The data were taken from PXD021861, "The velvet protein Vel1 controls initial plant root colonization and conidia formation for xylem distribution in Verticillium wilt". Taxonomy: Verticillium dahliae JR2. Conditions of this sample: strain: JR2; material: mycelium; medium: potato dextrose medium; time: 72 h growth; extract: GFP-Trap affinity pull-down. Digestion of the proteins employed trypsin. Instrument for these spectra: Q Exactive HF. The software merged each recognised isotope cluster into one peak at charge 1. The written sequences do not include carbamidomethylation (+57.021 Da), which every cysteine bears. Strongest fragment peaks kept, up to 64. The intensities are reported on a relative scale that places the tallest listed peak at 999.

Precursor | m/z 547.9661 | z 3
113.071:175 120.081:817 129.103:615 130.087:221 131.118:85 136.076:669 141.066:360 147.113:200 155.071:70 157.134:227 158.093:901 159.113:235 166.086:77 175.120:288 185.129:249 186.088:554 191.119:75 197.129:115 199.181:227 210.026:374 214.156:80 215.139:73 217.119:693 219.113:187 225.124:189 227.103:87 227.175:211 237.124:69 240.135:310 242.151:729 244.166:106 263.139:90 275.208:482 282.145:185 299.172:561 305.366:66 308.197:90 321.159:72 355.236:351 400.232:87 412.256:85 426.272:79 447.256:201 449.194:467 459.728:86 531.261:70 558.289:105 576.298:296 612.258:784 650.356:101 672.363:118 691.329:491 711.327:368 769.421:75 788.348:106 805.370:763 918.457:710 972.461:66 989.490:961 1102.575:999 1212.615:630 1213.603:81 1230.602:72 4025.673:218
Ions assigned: 129.103: y1-H2O+ | 130.087: y1-NH3+ | 147.113: y1+ | 157.134: int. AL-CO | 158.093: a2+ | 185.129: int. AL | 186.088: b2+ | 199.181: int. LL-CO | 214.156: int. LQ-CO | 227.175: int. LL | 242.151: int. LQ | 275.208: y2+ | 282.145: b3-NH3+ | 299.172: b3+ | 355.236: int. LLQ | 412.256: b4+ | 426.272: int. ALLQ | 447.256: y4+ | 459.728: y8++ | 558.289: y5-H2O+ | 576.298: y5+ | 672.363: y12++ | 691.329: y6+ | 788.348: y7-NH3+ | 805.370: y7+ | 918.457: y8+ | 972.461: y9-NH3+ | 989.490: y9+ | 1102.575: y10+ | 1212.615: y11-H2O+ | 1213.603: y11-NH3+
Match: NALLQLALNDEGDKK
Probability correct: 99%
Mods: none | Formula: C70H120N20O25 | Calculated mass: 1640.8733 Da | Error: +1.9 ppm | Cleavages seen: 12 of 14 | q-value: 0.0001 | Residues whose order the peaks leave open: N1-A2, G12-D13